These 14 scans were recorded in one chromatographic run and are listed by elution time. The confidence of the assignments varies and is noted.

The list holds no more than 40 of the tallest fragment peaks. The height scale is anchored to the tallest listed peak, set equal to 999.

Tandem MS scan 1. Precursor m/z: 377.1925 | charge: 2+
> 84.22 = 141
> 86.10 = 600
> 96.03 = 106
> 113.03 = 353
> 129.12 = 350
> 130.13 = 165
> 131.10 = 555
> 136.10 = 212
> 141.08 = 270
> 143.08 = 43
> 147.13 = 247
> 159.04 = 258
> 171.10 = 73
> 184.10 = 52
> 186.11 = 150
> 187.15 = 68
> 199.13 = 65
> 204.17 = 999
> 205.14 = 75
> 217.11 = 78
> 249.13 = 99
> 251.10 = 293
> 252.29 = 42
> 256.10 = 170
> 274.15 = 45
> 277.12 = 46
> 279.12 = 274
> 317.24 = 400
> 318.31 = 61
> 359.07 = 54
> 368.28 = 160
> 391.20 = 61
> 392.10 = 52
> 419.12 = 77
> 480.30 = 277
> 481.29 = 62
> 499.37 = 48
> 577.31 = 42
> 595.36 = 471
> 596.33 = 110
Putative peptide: TGDLYGK (likely, 65%)
Peak assignments: 86.10 [imm. L/I], 129.12 [y1-H2O], 131.10 [a2], 136.10 [imm. Y], 141.08 [b2-H2O], 147.13 [y1], 159.04 [b2], 186.11 [y2-H2O], 204.17 [y2], 256.10 [b3-H2O], 274.15 [b3], 368.28 [precursor-H2O 2+], 480.30 [y4], 481.29 [y4 iso1], 577.31 [y5-H2O], 595.36 [y5], 596.33 [y5 iso1]

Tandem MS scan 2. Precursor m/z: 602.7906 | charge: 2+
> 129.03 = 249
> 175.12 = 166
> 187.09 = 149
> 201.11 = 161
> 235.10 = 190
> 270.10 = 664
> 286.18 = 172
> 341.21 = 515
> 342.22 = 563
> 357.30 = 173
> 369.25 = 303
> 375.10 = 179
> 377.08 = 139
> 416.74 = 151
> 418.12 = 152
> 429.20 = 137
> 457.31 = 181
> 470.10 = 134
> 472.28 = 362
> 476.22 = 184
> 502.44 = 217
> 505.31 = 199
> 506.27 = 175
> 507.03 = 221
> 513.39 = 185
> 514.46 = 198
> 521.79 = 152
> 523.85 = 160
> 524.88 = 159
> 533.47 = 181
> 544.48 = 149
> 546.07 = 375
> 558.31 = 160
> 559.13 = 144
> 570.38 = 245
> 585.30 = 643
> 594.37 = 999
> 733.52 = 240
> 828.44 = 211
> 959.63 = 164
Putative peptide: RAEDNLEMAR (probable, 85%)
Protein match: DUF2800 domain-containing protein (Ccel_3066, B8I926) | Order not shown by the fragments: R1-E3, N5-L6, M8-A9
Peak assignments: 129.03 [a1], 175.12 [y1], 357.30 [b3], 472.28 [b4], 506.27 [y4], 558.31 [a5], 733.52 [y6], 828.44 [b7]

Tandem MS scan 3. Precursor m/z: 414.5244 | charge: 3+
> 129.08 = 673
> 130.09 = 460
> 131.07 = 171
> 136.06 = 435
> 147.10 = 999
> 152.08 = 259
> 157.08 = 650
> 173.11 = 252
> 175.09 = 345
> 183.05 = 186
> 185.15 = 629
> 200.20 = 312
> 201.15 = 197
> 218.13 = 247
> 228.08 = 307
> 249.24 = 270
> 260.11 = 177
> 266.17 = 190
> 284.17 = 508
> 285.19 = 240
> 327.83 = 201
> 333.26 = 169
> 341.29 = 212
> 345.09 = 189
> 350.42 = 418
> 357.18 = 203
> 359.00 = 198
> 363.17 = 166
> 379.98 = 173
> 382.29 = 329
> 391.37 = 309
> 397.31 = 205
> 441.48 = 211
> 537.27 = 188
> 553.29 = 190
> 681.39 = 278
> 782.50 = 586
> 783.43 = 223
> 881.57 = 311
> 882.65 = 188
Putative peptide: not identified

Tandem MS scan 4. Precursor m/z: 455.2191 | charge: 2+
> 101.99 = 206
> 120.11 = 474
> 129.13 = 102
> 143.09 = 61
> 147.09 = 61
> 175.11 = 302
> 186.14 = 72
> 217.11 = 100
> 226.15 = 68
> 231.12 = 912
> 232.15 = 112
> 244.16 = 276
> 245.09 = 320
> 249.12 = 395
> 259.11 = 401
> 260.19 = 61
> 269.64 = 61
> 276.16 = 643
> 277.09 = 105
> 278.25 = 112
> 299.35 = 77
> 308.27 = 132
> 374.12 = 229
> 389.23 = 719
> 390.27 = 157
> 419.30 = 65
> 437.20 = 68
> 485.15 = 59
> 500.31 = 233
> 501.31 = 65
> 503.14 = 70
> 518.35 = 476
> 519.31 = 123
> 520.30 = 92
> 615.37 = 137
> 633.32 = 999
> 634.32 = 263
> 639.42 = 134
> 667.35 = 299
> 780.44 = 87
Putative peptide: EFDELTR (confident, 99%)
Protein match: DUF2935 domain-containing protein (Ccel_0319, B8I5N9) | Order not shown by the fragments: none
Peak assignments: 101.99 [a1], 120.11 [imm. F], 175.11 [y1], 249.12 [a2], 259.11 [b2-H2O], 276.16 [y2], 277.09 [b2], 308.27 [y5-H2O 2+], 374.12 [b3-H2O], 389.23 [y3], 390.27 [y3 iso1], 500.31 [y4-H2O], 503.14 [b4-H2O], 518.35 [y4], 519.31 [y4 iso1], 615.37 [y5-H2O], 633.32 [y5], 780.44 [y6]

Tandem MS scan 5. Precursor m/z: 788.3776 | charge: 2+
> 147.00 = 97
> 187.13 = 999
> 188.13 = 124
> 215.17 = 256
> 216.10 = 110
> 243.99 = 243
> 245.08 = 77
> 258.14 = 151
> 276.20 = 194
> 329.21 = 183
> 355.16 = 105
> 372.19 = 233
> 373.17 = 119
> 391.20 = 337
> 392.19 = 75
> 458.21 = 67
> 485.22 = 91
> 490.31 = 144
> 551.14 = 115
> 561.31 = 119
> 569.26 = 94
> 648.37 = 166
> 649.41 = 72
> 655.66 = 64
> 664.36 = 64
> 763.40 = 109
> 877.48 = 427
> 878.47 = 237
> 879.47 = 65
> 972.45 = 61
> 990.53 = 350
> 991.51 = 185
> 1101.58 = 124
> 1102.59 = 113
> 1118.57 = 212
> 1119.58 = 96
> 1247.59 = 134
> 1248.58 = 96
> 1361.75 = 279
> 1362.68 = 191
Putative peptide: unassigned

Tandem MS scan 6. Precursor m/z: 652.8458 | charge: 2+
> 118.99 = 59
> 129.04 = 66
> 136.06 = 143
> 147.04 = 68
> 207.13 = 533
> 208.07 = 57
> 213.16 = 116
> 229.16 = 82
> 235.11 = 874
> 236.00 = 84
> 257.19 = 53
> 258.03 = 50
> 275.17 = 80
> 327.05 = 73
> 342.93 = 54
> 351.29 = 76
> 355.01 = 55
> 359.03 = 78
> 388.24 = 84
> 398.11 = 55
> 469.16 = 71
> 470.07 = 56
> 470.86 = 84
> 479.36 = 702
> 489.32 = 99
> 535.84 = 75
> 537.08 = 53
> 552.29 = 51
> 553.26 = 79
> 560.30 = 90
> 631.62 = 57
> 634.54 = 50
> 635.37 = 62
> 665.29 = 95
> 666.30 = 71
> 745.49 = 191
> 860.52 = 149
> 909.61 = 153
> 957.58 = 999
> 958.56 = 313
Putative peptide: unidentified

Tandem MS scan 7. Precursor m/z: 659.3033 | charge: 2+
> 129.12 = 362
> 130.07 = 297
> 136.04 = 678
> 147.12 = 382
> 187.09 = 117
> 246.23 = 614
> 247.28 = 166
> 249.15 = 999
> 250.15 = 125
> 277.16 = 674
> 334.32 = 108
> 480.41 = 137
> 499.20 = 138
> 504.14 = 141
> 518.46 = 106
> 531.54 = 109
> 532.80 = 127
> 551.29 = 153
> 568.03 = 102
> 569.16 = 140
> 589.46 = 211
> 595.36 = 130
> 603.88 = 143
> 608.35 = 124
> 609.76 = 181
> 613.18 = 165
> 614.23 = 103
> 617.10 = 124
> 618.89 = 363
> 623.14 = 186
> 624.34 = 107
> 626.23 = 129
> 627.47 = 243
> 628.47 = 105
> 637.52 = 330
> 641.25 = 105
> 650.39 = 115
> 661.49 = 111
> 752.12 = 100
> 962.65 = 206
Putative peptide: unknown

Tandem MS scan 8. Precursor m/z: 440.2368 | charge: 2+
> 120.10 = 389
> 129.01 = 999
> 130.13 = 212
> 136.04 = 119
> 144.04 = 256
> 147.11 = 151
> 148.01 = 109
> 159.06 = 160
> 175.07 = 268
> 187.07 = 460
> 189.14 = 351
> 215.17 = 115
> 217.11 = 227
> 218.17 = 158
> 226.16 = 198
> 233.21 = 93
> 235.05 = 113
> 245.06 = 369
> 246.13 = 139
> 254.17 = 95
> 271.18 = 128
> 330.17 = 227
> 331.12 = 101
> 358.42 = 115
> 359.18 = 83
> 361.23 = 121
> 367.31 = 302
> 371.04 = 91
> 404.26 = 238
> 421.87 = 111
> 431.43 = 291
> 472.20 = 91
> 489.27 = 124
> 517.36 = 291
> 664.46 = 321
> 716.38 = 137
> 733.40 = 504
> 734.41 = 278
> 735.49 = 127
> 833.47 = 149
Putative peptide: no confident match

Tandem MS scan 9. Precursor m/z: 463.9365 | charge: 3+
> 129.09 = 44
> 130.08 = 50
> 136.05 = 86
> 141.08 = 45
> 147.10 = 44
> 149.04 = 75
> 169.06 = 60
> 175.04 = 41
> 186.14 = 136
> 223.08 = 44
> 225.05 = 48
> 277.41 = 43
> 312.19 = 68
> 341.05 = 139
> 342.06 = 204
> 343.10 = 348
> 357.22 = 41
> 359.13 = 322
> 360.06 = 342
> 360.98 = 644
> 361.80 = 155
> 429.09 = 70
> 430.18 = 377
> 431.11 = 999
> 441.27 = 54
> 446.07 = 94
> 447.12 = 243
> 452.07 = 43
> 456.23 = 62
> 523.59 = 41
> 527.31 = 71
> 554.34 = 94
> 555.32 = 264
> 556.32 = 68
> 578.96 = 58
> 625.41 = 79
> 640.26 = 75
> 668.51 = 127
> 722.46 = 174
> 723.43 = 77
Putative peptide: DRLAVLPALEHR (probable, 90%)
Protein match: Uncharacterized protein (Ccel_1441, B8I1W9) | Order not shown by the fragments: D1-A4
Peak assignments: 175.04 [y1], 312.19 [y2], 357.22 [a3], 441.27 [y3], 456.23 [b4], 554.34 [y4], 555.32 [b5], 556.32 [b5 iso1], 625.41 [y5], 668.51 [b6], 722.46 [y6], 723.43 [y6 iso1]

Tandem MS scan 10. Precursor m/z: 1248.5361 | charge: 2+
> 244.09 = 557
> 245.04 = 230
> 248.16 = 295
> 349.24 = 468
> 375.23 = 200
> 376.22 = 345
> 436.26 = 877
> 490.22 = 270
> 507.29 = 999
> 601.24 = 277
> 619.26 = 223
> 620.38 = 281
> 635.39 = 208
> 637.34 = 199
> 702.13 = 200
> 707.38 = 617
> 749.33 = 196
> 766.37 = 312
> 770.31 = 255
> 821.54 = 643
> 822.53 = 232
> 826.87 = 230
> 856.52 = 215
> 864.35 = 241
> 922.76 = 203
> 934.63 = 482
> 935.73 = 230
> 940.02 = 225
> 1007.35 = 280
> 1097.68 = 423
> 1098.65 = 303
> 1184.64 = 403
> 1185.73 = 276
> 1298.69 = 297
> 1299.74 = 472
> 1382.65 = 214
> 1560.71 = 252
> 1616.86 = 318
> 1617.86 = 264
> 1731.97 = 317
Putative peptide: NEMDEFNGNM[Oxidation]NSYLNSLASTTK (confident, 99%)
Protein match: PpiC-type peptidyl-prolyl cis-trans isomerase (Ccel_0751, B8I7X2) | Order not shown by the fragments: N1-E2, G8-M10, T21-K22
Peak assignments: 244.09 [b2], 248.16 [y2], 349.24 [y3], 375.23 [b3], 436.26 [y4], 490.22 [b4], 507.29 [y5], 601.24 [b5-H2O], 619.26 [b5], 620.38 [y6], 707.38 [y7], 749.33 [b6-NH3], 766.37 [b6], 821.54 [y8], 822.53 [y8 iso1], 934.63 [y9], 935.73 [y9 iso1], 1097.68 [y10], 1098.65 [y10 iso1], 1184.64 [y11], 1185.73 [y11 iso1], 1298.69 [y12], 1616.86 [y15], 1617.86 [y15 iso1]

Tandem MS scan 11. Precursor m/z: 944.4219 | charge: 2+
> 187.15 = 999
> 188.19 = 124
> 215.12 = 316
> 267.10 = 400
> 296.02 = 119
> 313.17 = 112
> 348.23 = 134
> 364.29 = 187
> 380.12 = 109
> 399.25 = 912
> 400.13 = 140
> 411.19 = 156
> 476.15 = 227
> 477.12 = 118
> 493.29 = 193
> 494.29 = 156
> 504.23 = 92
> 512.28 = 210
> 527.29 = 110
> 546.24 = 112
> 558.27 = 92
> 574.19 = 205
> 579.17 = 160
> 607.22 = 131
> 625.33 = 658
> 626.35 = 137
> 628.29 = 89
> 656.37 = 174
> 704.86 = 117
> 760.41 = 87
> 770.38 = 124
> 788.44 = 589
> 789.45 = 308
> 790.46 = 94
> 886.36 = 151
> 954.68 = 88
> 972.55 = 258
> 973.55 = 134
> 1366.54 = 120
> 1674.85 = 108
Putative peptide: no peptide assigned

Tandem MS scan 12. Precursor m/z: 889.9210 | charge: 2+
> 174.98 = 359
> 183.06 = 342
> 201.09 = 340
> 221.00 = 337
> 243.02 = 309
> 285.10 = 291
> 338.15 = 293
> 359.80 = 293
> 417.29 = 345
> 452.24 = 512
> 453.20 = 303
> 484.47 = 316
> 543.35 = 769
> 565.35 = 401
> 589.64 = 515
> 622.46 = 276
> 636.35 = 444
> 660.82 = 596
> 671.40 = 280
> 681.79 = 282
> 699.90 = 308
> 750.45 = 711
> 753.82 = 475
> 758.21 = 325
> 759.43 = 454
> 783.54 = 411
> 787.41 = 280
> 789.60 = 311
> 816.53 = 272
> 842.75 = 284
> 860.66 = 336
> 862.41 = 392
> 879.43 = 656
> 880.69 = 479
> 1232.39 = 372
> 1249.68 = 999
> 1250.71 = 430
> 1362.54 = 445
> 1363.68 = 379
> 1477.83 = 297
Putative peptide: no reliable match

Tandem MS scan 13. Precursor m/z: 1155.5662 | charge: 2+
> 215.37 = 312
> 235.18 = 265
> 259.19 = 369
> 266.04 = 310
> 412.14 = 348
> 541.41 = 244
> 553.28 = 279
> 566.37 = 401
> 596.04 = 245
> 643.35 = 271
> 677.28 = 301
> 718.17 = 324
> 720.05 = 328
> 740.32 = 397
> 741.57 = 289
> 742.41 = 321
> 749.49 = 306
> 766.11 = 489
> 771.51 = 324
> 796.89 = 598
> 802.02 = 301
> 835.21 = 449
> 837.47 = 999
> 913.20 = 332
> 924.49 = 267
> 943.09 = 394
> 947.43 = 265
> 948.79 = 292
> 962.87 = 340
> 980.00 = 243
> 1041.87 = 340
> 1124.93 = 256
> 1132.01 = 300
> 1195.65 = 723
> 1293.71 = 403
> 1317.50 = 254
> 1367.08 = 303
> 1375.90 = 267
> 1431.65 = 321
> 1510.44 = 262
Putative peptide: unknown

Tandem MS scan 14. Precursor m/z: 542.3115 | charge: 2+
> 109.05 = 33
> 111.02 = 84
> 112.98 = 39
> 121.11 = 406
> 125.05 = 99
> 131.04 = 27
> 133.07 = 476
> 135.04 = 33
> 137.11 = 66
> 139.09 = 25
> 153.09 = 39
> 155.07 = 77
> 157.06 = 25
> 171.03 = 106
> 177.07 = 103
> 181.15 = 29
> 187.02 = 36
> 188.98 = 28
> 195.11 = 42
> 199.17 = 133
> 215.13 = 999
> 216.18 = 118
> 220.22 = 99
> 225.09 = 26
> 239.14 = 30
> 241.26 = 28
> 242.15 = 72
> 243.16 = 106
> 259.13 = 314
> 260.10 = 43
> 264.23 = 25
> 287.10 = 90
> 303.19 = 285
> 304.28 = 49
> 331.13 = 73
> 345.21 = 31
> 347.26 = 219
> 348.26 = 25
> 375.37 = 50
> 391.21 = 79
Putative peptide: unassigned

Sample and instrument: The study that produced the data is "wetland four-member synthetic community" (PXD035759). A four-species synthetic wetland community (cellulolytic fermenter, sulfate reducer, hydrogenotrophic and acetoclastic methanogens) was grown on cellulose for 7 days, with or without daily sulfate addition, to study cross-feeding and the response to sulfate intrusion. Experimental condition: organism: Ruminiclostridium cellulolyticum + Desulfovibrio vulgaris + Methanospirillum hungatei + Methanosaeta concilii; strain: H10 + Hildenborough + JF-1 + GP6; material: cells (quad-culture cell pellet); medium: modified VM medium with 10 g/L cellulose. The peptides result from digestion with trypsin. Fragmentation by HCD; spectra measured on LTQ Orbitrap Elite. Fragments were measured at unit resolution, so match them within 0.5 m/z.